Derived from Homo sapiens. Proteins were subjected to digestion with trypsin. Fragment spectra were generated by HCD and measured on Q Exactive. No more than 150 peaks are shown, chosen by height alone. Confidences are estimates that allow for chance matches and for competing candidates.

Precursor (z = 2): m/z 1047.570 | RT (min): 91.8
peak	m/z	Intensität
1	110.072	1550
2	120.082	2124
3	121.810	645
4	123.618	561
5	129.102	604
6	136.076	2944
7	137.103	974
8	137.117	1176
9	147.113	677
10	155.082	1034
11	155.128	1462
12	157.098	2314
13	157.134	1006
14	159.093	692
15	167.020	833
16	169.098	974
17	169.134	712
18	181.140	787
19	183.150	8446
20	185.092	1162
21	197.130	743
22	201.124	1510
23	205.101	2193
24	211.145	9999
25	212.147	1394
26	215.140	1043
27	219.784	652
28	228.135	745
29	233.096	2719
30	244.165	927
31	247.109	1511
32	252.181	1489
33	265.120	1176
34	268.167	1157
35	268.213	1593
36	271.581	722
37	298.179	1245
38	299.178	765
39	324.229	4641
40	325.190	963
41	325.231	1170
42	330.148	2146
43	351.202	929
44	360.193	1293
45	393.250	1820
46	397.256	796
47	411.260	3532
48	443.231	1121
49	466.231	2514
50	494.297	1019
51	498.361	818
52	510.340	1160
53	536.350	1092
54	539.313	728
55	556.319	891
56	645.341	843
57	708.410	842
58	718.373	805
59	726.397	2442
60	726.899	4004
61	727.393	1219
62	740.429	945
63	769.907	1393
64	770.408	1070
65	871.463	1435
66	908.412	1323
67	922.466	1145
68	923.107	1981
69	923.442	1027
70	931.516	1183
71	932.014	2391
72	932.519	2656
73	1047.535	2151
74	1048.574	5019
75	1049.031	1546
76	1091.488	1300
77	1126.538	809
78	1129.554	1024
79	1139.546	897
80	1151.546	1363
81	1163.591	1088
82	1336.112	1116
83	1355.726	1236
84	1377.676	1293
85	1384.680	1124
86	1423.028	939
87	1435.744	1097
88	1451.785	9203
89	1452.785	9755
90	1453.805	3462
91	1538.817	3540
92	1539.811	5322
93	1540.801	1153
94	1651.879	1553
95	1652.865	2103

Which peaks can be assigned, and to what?
| m/z | ion |
|---|---|
| 155.128 | y1+ +K(+8.01) |
| 268.213 | y2+ +L |
| 397.256 | y3+ +E |
| 510.340 | y4+ +L |
| 740.429 | y6+ +TE |
| 1451.785 | y13+ |
| 726.397 | y13++ |
| 1538.817 | y14+ +S |
| 769.907 | y14++ |
| 1651.879 | y15+ +L |
| 931.516 | y17++ +PI |
| 233.096 | b2+ +TM |
| 330.148 | b3+ +P |
| 443.231 | b4+ +I |
| 556.319 | b5+ +L |
| 137.117 | y1-H2O+ |
| 205.101 | a2+ |
| 324.229 | internal-PIL |
| 411.260 | internal-PILS |
| 325.231 | internal-PIL isotope |
| 726.899 | y13++ isotope |
| 770.408 | y14++ isotope |
| 932.014 | y17++ isotope |
| 932.519 | y17++ 2nd isotope |
| 1452.785 | y13+ isotope |
| 1539.811 | y14+ isotope |

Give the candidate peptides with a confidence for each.
1. TMPILSPGNTQTLTELELK(+8.01) 99%

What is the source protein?
Nuclear pore complex protein Nup85 (NUP85, Q9BW27), residues 239 to 257.

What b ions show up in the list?
b2, b3, b4 and b5.

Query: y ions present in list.
y1, y2, y3, y4, y6, y13, y14, y15 and y17.